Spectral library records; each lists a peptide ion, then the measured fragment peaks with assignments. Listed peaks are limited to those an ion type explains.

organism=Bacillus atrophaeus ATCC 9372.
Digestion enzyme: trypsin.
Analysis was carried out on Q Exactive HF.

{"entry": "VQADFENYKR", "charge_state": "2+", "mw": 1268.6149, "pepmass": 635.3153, "masses": [136.076,175.118,211.107,228.133,576.773,577.263,709.357,856.422,971.447,1042.500], "heights": [11,42,18,52,20,31,14,45,20,100], "assignment": ["Imm-Y","y1","b2-NH3","b2","y9-H2O(2+)","y9-NH3(2+)","y5","y6","y7","y8"]}
Confidence: 99%

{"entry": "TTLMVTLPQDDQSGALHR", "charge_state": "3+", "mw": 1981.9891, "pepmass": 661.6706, "masses": [175.119,185.092,201.123,203.101,226.118,298.175,314.151,316.188,332.166,553.321,555.248,603.292,612.291,640.348,668.827,768.413,883.435,998.456,1126.527,1223.577], "heights": [17,23,15,12,13,31,9,9,10,11,9,8,100,10,13,11,11,20,8,56], "assignment": ["y1","b2-H2O","int. VT","b2","int. PQ","b3-H2O","int. MVT-H2O","b3","int. MVT","y5","y10-NH3(2+)","y11-H2O(2+)","y11(2+)","y6","y12(2+)","y7","y8","y9","y10","y11"]}
Confidence: 99%

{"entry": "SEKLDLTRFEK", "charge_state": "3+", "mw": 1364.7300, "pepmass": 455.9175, "masses": [120.080,129.102,130.086,147.113,189.086,217.082,357.212,397.235,458.261,511.286,566.814,573.284,575.334,663.344,680.369,793.466,908.485,1003.559,1021.559], "heights": [8,100,20,26,45,21,6,17,6,36,7,9,42,5,14,8,20,6,12], "assignment": ["Imm-F","y1-H2O","y1-NH3","y1","a2","b2","int. KLD","y6(2+)","b4","y8(2+)","y9-NH3(2+)","b5","y9(2+)","y5-NH3","y5","y6","y7","y8-H2O","y8"]}
Confidence: 99%